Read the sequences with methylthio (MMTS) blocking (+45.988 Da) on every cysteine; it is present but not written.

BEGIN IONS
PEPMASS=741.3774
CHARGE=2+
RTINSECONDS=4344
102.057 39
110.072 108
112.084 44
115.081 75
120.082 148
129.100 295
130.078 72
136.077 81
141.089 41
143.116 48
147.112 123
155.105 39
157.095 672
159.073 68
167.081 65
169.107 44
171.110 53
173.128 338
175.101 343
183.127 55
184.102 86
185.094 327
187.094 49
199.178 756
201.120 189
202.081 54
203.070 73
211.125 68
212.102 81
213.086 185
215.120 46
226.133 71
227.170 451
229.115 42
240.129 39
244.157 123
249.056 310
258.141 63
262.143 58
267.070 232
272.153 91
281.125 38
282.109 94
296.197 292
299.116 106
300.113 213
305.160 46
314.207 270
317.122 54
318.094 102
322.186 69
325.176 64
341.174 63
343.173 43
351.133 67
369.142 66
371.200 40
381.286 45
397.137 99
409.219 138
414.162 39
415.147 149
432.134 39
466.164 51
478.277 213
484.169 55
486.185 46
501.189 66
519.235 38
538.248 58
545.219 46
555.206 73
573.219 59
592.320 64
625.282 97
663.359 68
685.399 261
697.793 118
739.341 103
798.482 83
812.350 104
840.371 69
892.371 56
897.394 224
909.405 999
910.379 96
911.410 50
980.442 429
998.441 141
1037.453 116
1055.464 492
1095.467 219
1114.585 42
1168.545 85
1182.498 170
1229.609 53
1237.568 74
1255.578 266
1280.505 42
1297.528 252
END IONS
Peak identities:
120.08 F immonium
147.11 y1
199.18 a2
296.20 b3-H2O
314.21 b3
519.24 y10-H2O^2+
538.25 y4
625.28 y5
840.37 y7
897.39 y8
998.44 y9
1037.45 y10-H2O
1055.46 y10
1168.55 y11
1237.57 y12-H2O
1255.58 y12
Candidate: LLSLGTGTNSEFDK
Certainty: 0.99
Modifications: none; Formula: C64H104N16O24; Calculated mass: 1480.7409 Da; Mass error: -0.5 ppm; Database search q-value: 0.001; Precursor neutral mass: 1480.740 Da

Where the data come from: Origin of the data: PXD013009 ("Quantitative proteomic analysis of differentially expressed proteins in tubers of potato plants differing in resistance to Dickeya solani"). This one is from Solanum tuberosum. Conditions of this sample: material: tuber tissue. Enzymatic digestion was performed using trypsin. Data were collected on Q Exactive.